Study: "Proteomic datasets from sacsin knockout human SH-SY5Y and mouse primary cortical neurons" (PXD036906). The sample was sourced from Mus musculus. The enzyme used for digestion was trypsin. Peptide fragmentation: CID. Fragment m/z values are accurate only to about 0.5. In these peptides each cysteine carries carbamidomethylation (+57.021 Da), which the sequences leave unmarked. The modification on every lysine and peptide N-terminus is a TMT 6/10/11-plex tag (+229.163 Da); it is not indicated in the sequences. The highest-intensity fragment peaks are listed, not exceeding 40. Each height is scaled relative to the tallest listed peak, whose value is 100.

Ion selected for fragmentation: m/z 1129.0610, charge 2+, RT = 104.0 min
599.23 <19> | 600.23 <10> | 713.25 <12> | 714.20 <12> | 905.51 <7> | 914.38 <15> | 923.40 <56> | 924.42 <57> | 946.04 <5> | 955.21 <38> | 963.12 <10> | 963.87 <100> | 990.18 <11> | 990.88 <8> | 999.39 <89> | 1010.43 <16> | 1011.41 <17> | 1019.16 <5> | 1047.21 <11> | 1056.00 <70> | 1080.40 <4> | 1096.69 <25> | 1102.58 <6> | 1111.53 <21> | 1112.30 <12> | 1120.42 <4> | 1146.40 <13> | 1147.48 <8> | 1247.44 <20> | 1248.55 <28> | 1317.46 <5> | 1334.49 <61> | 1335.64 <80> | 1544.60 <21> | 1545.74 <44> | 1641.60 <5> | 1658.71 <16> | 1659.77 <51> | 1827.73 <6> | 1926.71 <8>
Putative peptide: EAAGGNDSSGATSPINPAVALE (90%)
Molecular formula: C91[13C]4H154N25[15N]O37
Monoisotopic mass: 2256.1073 Da
Precursor mass error: +0.1 ppm
Bond coverage: 6 of 21
Species: Mus musculus
Measured neutral mass: 2256.107 Da
Order not fixed by the main ion series: E1-A2, A3-A11, P14-I15, P17-E22
Assignments:
| m/z | ion |
|---|---|
| 599.23 | y6 |
| 713.25 | y7 |
| 923.40 | y9 |
| 1010.43 | y10 |
| 1111.53 | y11 |
| 1827.73 | y20 |
| 1146.40 | b11 |
| 1247.44 | b12 |
| 1334.49 | b13 |
| 1544.60 | b15 |
| 1658.71 | b16 |
| 914.38 | b8-NH3 |
| 1317.46 | b13-NH3 |
| 1641.60 | b16-NH3 |
| 1147.48 | b11 iso1 |